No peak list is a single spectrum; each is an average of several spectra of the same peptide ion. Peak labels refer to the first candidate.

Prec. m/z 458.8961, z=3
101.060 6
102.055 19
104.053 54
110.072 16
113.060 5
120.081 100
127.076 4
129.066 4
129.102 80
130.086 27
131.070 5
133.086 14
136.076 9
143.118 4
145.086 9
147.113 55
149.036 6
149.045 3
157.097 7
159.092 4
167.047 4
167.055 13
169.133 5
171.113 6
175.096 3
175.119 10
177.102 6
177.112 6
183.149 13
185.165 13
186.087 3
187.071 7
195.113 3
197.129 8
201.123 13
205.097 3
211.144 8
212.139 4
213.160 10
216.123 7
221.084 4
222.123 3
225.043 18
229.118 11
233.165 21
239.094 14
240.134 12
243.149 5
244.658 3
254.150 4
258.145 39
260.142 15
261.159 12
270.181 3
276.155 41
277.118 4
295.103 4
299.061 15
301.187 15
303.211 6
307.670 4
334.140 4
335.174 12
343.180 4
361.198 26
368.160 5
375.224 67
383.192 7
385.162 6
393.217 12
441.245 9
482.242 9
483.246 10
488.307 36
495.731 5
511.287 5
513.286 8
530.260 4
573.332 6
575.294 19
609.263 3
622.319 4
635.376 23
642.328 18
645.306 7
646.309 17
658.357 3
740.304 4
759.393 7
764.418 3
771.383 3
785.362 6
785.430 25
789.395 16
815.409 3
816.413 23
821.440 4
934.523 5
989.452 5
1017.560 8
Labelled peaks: 147.11: y1, 276.16: y2, 375.22: y3, 488.31: y4, 244.66: y4^2+, 635.38: y5, 764.42: y6, 821.44: y7, 934.52: y8, 622.32: y10^2+, 260.14: b2, 221.08: b3^2+, 740.30: b6, 129.10: y1-H2O, 130.09: y1-NH3, 258.15: y2-H2O, 1017.56: y9-H3PO4, 573.33: y10-H3PO4^2+, 343.18: b3-H3PO4, 513.29: b5-H3PO4, 642.33: b6-H3PO4, 789.40: b7-H3PO4, 143.12: internal LG-CO, 171.11: internal LG, 185.17: internal IV-CO, 187.07: internal GE, 201.12: internal VE-CO, 213.16: internal IV, 229.12: internal VE, 233.17: internal FI-CO, 261.16: internal FI, 277.12: internal EF, 295.10: internal T[+79.9663]L, 334.14: internal GEF, 102.06: imm E, 104.05: imm M, 120.08: imm F
Likeliest peptide: MKT[+79.9663]LGEFIVEK
Match confidence: high, 99%
Elemental formula: C59H100N13O20PS | Calculated monoisotopic mass: 1373.6666 Da | Explained intensity: 59% | Taxon: Escherichia coli

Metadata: The sample was taken from Escherichia coli. Dissociation method: HCD.